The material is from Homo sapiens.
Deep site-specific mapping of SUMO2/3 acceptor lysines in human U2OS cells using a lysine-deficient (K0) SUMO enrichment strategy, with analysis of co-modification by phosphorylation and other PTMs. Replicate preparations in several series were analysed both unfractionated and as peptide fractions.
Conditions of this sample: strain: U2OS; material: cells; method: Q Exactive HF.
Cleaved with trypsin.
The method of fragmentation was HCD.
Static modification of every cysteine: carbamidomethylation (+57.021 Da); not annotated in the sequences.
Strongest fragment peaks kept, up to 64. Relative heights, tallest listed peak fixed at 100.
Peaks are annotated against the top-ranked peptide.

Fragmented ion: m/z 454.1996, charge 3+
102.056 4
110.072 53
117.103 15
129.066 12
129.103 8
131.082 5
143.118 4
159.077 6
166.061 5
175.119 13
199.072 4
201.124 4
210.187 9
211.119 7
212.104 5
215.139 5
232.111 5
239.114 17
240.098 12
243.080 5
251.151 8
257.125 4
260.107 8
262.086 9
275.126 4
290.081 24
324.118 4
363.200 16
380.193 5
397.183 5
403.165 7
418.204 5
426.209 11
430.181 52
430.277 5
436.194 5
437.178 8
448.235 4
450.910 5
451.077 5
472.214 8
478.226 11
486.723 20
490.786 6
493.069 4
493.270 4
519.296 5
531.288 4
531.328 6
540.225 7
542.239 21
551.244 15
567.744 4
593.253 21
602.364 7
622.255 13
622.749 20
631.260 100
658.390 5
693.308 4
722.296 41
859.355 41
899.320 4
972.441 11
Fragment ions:
ion	m/z
y1+	175.12
y3+	363.20
y4+	478.23
y5+	593.25
y6+	722.30
y7+	859.36
y7++	430.18
y8+	972.44
y8++	486.72
y9++	551.24
y10++	631.26
b2+	260.11
y9-H2O++	542.24
y10-H2O++	622.26
y10-NH3++	622.75
a2+	232.11
internal-IH	251.15
internal-CE-CO	262.09
internal-CE	290.08
internal-EIH	380.19
internal-CEI	403.17
internal-CEIH	540.23
imm(E)	102.06
imm(H)	110.07
Sequence: VCEIHEDN(deam)STR
Confidence: 99%
Other candidates: none found
Cleavages seen: 9 of 10
Observed mass: 1359.577 Da
Order not shown by the fragments: S9-T10